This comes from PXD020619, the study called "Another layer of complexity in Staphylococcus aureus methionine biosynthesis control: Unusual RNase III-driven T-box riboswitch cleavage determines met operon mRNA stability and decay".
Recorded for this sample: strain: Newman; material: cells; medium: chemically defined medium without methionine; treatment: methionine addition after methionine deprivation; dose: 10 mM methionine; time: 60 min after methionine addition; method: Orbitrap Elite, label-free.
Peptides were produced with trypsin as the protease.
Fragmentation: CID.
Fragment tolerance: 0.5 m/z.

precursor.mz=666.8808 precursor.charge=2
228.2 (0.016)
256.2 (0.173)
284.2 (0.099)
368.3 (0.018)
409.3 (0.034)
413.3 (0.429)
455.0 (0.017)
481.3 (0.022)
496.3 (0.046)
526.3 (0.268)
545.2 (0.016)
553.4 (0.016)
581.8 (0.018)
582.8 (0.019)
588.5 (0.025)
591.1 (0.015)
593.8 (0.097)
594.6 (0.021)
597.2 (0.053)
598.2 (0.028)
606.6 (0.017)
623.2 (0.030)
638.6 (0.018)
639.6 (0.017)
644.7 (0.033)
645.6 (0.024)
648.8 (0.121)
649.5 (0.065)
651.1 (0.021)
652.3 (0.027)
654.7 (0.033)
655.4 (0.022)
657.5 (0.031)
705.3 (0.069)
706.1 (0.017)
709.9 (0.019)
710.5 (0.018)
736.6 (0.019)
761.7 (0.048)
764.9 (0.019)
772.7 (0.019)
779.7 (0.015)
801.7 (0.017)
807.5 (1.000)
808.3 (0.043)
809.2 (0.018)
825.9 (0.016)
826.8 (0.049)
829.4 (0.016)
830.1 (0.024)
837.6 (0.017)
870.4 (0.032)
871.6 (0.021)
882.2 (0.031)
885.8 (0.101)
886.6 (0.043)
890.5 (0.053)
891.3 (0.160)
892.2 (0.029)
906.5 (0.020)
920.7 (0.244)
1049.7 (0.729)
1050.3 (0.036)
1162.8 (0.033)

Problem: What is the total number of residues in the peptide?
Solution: Its length is 11 residues.

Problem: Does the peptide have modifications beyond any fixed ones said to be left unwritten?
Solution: Yes. To report: carbamidomethylation on the N-terminus.

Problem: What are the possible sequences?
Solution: [Carbamidomethyl]-IIELPITSSFR, probability 0.90

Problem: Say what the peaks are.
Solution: 409.3 y3; 496.3 y4; 807.5 y7; 920.7 y8; 1049.7 y9; 1162.8 y10; 284.2 b2; 413.3 b3; 526.3 b4; 906.5 b8-H2O; 256.2 a2

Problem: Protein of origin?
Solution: DNA-directed RNA polymerase subunit beta' (rpoC, P0C1T4), residues 762 to 772; number of other genes with the same peptide: 1.

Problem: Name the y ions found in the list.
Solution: y3, y4, y7, y8, y9 and y10.

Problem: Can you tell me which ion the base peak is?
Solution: m/z 807.5 is due to y7, that is, the last 7 residues (PITSSFR), charge 1+.

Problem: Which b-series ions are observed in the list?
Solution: b2, b3 and b4.